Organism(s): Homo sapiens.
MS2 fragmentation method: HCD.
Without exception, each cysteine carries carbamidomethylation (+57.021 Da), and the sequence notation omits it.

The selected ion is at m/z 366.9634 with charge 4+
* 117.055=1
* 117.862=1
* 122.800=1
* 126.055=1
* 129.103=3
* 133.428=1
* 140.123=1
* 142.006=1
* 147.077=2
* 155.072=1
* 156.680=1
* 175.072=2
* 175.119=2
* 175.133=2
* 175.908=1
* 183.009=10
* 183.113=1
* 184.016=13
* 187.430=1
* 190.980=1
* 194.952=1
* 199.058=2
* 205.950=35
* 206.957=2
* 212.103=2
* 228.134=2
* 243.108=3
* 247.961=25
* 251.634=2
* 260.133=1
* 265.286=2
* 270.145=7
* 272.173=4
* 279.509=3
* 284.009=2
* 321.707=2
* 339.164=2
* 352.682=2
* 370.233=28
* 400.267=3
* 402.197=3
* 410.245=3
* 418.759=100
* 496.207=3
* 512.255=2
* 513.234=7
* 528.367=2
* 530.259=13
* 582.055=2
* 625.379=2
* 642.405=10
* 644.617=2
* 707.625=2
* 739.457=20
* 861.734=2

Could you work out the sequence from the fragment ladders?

The 4+ precursor at m/z 366.9634 corresponds to a neutral mass of 1463.824 Da.

Start at 19.018 (water plus a proton) and follow the y series from the C-terminus:
y1 175.119: +156.101 = R
y2 272.173: +97.054 = P
y3 400.267: +128.094 = K
y4 528.367: +128.100 = K
y5 642.405: +114.038 = N
y6 739.457: +97.052 = P
What is left from the last y ion to MH+: 725.37 = a gap (residues unknown)

The b-ion series, read from the N-terminus, with a start of 1.007 (one proton):
b2 175.072: +174.065 = possibly S + S
b4 402.197: +227.125 = perhaps A + R, or L/I + N, or Q + V (order unknown)
b5 530.259: +128.062 = Q

Given the precursor mass, the b ion at 530.259 and the y ion at 739.457 break bonds that are 196.12 apart: perhaps P + V (order unknown)

These steps get as far as <gap 174.065><gap 227.125>Q<gap 196.12>PNKKPR, leaving the gaps open.

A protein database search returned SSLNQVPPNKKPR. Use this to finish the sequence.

The gap of 174.065 is SS, calculated 174.064.
The gap of 227.125 is LN, calculated 227.127.
The gap of 196.12 is VP, calculated 196.121.
Its calculated mass is 1463.821 Da, and the precursor gives 1463.824.

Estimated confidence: very strong, 99%
Assignments:
y7(2+)	418.759
y6(2+)	370.233
y6	739.457
b5	530.259
y5	642.405
b3-H2O	270.145
b5-NH3	513.234
y2	272.173
b4	402.197
y3	400.267
NQ internal	243.108
y7-NH3(2+)	410.245
y7(3+)	279.509
a2	147.077
y4	528.367
LN internal	228.134
y5-NH3	625.379
PN internal	212.103
y5(2+)	321.707
b2	175.072
y1	175.119